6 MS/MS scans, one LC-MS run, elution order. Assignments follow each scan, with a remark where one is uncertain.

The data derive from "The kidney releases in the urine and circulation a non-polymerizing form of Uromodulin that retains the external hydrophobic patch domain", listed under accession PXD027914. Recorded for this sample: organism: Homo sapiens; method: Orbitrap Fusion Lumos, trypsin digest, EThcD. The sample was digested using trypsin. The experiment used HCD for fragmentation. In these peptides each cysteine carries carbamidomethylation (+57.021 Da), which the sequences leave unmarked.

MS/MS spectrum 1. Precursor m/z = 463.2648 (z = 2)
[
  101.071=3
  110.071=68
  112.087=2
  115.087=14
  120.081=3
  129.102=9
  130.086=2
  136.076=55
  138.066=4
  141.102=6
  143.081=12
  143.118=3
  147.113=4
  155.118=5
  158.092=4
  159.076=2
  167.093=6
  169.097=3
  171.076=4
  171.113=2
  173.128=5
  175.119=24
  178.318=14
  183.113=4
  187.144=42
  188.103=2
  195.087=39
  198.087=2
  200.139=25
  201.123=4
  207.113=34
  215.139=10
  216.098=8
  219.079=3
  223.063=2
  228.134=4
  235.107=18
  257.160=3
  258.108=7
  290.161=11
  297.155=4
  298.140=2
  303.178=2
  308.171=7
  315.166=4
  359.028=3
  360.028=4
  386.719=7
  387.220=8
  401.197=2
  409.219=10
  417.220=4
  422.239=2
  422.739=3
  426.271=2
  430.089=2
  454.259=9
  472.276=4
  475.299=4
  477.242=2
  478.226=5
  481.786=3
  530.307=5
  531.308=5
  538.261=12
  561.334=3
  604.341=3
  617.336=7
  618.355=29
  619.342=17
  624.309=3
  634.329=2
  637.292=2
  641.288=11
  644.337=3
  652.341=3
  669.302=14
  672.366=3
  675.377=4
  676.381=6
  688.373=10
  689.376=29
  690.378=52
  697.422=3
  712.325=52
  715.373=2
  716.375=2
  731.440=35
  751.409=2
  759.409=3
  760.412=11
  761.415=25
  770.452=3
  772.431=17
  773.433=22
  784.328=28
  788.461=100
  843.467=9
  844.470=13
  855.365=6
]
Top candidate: HGLGSSLVR
Confidence: secure
Competing matches: none
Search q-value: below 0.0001
What each peak is: 788.461 -> y8 | 110.071 -> imm H | 195.087 -> b2 | 731.440 -> y7 | 618.355 -> y6 | 175.119 -> y1 | 290.161 -> b3-H2O | 454.259 -> prec-H2O 2+ | 387.220 -> internal-SSLV | 308.171 -> b3 | 167.093 -> a2 | 228.134 -> internal-GLG | 315.166 -> internal-GLGS | 158.092 -> y1-NH3 | 652.341 -> b7 | 770.452 -> y8-H2O | 257.160 -> y2-NH3 | 561.334 -> y5 | 751.409 -> b8 | 634.329 -> b7-H2O | 112.087 -> imm R-NH3
Probable co-eluting peptide: YAASLNQR, 2+, precursor 461.74. Ions: 235.107 -> b2 | 303.178 -> y2 | 417.220 -> y3 | 530.307 -> y4 | 617.336 -> y5 | 688.373 -> y6 | 759.409 -> y7

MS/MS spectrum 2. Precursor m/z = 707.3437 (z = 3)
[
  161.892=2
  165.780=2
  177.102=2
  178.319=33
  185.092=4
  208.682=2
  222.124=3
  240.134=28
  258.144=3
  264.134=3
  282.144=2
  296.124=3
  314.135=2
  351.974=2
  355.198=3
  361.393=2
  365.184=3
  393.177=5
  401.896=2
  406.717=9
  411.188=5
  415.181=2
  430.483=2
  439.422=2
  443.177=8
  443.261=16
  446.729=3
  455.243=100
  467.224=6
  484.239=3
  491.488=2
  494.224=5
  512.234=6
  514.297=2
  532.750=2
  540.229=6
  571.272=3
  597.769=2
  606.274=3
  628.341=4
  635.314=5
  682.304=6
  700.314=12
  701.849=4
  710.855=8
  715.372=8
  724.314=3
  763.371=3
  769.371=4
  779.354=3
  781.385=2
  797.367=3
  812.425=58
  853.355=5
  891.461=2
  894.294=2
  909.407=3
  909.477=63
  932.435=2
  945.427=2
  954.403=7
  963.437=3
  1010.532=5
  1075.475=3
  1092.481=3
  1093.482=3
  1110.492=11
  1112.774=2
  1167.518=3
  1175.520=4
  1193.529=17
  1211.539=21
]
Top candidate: EKPSEEPPSETPPSNAPAQK
Confidence: secure
Competing matches: none
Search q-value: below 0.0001
What each peak is: 455.243 -> y9 2+ | 909.477 -> y9 | 812.425 -> y8 | 240.134 -> b2-H2O | 1211.539 -> b11 | 1193.529 -> b11-H2O | 443.261 -> y4 | 700.314 -> b6 | 1110.492 -> b10 | 406.717 -> y8 2+ | 443.177 -> internal-PSEE | 715.372 -> y7 | 710.855 -> y14 2+ | 540.229 -> internal-PSEEP | 467.224 -> internal-PPSNA | 512.234 -> internal-PPSET | 682.304 -> b6-H2O | 411.188 -> internal-EPPS | 1010.532 -> y10 | 701.849 -> y14-H2O 2+ | 628.341 -> y6 | 769.371 -> a7 | 185.092 -> internal-PS | 296.124 -> internal-PSE-H2O | 571.272 -> b5 | 797.367 -> b7 | 963.437 -> b9-H2O | 258.144 -> b2 | 264.134 -> internal-PPS-H2O | 779.354 -> b7-H2O | 446.729 -> y9-NH3 2+ | 1093.482 -> b10-H2O iso1 | 1092.481 -> b10-H2O | 606.274 -> b11 2+ | 355.198 -> b3 | 314.135 -> internal-PSE | 514.297 -> y5 | 282.144 -> internal-PPS | 891.461 -> y9-H2O | 415.181 -> internal-PSET

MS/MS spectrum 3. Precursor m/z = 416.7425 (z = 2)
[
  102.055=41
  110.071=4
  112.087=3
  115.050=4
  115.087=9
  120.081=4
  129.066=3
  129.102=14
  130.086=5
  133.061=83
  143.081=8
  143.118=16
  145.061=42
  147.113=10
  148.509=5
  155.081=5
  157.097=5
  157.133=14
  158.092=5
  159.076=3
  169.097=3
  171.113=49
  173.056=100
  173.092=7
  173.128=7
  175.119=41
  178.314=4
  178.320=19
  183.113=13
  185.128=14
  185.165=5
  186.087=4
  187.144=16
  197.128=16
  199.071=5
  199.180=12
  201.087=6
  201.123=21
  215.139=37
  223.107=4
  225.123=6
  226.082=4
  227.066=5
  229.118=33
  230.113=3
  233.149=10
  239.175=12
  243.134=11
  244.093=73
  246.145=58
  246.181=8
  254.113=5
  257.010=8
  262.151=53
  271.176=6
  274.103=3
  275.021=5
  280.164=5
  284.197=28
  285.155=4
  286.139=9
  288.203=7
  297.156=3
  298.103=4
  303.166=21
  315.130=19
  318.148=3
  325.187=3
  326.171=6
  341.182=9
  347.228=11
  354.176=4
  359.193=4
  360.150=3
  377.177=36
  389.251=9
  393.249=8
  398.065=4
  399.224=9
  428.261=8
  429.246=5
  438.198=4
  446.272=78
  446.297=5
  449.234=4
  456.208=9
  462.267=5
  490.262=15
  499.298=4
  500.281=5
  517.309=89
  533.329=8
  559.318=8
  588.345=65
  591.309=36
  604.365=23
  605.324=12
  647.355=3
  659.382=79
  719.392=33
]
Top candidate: LDASVTVK
Confidence: favoured
Competing matches: IDASVTVK - outside chance
The I/L forms fit the peaks equally well.
What each peak is under the best match: 215.139 -> y4-NH3 2+ | 229.118 -> b2 | 719.392 -> y7 | 604.365 -> y6 | 201.123 -> a2 | 129.102 -> y1-H2O | 347.228 -> y3 | 147.113 -> y1 | 246.181 -> y2 | 533.329 -> y5 | 446.297 -> y4 | 130.086 -> y1-NH3

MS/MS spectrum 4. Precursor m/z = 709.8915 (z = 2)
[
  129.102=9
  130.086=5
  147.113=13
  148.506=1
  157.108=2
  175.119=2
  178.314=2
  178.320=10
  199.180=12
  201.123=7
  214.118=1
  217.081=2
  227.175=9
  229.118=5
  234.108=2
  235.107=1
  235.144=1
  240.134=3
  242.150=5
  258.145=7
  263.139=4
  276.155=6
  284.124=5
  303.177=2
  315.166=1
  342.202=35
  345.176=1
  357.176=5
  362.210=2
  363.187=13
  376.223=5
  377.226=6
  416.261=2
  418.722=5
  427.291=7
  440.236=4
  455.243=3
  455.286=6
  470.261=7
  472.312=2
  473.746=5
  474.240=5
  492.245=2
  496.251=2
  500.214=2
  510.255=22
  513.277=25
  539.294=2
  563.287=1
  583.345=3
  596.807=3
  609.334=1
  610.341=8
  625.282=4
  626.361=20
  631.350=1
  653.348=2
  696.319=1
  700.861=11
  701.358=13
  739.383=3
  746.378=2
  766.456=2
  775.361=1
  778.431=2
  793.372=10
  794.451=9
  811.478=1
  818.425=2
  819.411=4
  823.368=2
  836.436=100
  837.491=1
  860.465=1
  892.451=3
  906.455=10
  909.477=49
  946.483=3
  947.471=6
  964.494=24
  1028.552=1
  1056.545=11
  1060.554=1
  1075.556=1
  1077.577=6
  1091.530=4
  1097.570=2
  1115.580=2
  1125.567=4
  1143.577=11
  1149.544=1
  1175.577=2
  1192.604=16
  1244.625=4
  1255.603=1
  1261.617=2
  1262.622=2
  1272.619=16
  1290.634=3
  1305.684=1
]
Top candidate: ILDIQPEGLHQR
Confidence: secure
Competing matches: none
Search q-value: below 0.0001
What each peak is: 836.436 -> y7 | 342.202 -> b3 | 964.494 -> y8 | 1192.604 -> y10 | 199.180 -> a2 | 227.175 -> b2 | 610.341 -> y5 | 427.291 -> a4 | 470.261 -> internal-LDIQ | 947.471 -> y8-NH3 | 1077.577 -> y9 | 455.286 -> b4 | 284.124 -> internal-PEG | 357.176 -> internal-DIQ | 473.746 -> y8-H2O 2+ | 418.722 -> y7 2+ | 474.240 -> y8-NH3 2+ | 819.411 -> y7-NH3 | 440.236 -> y3 | 739.383 -> y6 | 946.483 -> y8-H2O | 596.807 -> y10 2+ | 583.345 -> b5 | 1175.577 -> y10-NH3 | 303.177 -> y2 | 175.119 -> y1 | 157.108 -> y1-H2O | 818.425 -> y7-H2O | 539.294 -> y9 2+ | 653.348 -> y11 2+ | 1305.684 -> y11 | 1060.554 -> y9-NH3
Probable co-eluting peptide: RLAGDLPADFSEK, 2+, precursor 709.87. Ions: 147.113 -> y1 | 276.155 -> y2 | 363.187 -> y3 | 510.255 -> y4 | 513.277 -> b5 | 625.282 -> y5 | 626.361 -> b6 | 696.319 -> y6 | 793.372 -> y7 | 794.451 -> b8 | 906.455 -> y8 | 909.477 -> b9 | 1056.545 -> b10 | 1143.577 -> b11 | 1149.544 -> y11 | 1262.622 -> y12 | 1272.619 -> b12

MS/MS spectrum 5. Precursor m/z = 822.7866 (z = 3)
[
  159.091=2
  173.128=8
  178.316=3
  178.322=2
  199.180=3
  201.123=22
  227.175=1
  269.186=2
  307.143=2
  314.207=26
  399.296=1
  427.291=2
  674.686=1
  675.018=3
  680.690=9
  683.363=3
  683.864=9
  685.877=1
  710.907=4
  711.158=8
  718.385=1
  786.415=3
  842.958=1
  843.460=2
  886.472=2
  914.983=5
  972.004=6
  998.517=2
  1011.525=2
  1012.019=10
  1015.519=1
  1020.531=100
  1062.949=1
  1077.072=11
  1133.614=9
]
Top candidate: TVIIPNGSLSNGLITNTNRQPTR
Confidence: uncertain
Competing matches: TVIIPNGSLSNGIITNTNRQPTR - outside chance; TVILPNGSLSNGIITNTNRQPTR - outside chance
The I/L forms fit the peaks equally well.
What each peak is under the best match: 1020.531 -> y19 2+ | 314.207 -> b3 | 201.123 -> b2 | 1077.072 -> y20 2+ | 1012.019 -> y19-NH3 2+ | 1133.614 -> y21 2+ | 173.128 -> a2 | 972.004 -> y18 2+ | 914.983 -> y17 2+ | 786.415 -> y14 2+ | 199.180 -> internal-II-CO | 427.291 -> b4 | 1011.525 -> y19-H2O 2+ | 843.460 -> y15 2+ iso1 | 886.472 -> y16 2+ | 842.958 -> y15 2+ | 227.175 -> internal-II | 399.296 -> a4 | 718.385 -> y20 3+ | 685.877 -> y12 2+

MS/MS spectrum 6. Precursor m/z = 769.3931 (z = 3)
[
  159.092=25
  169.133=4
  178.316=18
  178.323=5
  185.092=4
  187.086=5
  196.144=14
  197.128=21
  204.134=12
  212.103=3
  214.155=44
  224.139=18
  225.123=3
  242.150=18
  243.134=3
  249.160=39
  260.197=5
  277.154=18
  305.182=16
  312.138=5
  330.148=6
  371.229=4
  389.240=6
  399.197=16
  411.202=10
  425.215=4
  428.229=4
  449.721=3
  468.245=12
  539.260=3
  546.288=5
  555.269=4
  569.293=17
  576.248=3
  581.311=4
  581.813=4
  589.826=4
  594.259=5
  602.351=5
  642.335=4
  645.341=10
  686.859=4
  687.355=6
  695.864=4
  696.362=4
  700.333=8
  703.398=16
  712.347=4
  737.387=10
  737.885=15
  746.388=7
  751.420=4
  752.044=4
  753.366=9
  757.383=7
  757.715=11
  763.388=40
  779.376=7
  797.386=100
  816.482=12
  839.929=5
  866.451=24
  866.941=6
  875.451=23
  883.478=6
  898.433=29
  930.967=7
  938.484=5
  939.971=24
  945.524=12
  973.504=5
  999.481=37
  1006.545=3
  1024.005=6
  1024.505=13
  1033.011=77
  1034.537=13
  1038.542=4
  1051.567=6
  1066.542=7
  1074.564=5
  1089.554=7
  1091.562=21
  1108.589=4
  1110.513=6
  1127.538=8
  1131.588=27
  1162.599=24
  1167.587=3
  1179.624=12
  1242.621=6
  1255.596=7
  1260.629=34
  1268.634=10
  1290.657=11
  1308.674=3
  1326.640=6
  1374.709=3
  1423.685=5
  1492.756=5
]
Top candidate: QLWEGRLPAGAQTTPMTYTGK
Confidence: secure
Competing matches: none
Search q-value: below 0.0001
What each peak is: 797.386 -> y7 | 1033.011 -> y19 2+ | 214.155 -> a2 | 763.388 -> prec-H2O 3+ | 999.481 -> y9 | 898.433 -> y8 | 159.092 -> imm W | 866.451 -> b7-NH3 | 1162.599 -> b11-NH3 | 939.971 -> y18 2+ | 875.451 -> y17 2+ | 1091.562 -> b10-NH3 | 242.150 -> b2 | 224.139 -> b2-H2O | 569.293 -> y5 | 399.197 -> y7 2+ | 305.182 -> y3 | 1024.505 -> y19-NH3 2+ | 1034.537 -> b9-NH3 | 204.134 -> y2 | 468.245 -> y4 | 1179.624 -> b11 | 1290.657 -> b12-NH3 | 645.341 -> b12-H2O 2+ | 411.202 -> b3-NH3 | 753.366 -> b6-NH3 | 1127.538 -> y10 | 700.333 -> y6 | 930.967 -> y18-H2O 2+ | 1089.554 -> y20 2+ | 779.376 -> y7-H2O | 746.388 -> b14-H2O 2+ | 1255.596 -> y12 | 1024.005 -> y19-H2O 2+ | 1110.513 -> y10-NH3 | 866.941 -> y17-NH3 2+ | 883.478 -> b7 | 1326.640 -> y13 | 330.148 -> internal-TPM | 1051.567 -> b9 | 1423.685 -> y14 | 594.259 -> internal-PMTYT | 312.138 -> internal-TPM-H2O | 1492.756 -> b14-NH3 | 546.288 -> b10-NH3 2+ | 581.813 -> b11-H2O 2+ iso1 | 428.229 -> b3 | 555.269 -> y10-H2O 2+ | 1108.589 -> b10 | 425.215 -> internal-PAGAQ | 696.362 -> b13-NH3 2+ | 581.311 -> b11-H2O 2+ | 712.347 -> y14 2+ | 695.864 -> b13-H2O 2+ | 539.260 -> b4-H2O | 449.721 -> y8 2+ | 225.123 -> b2-NH3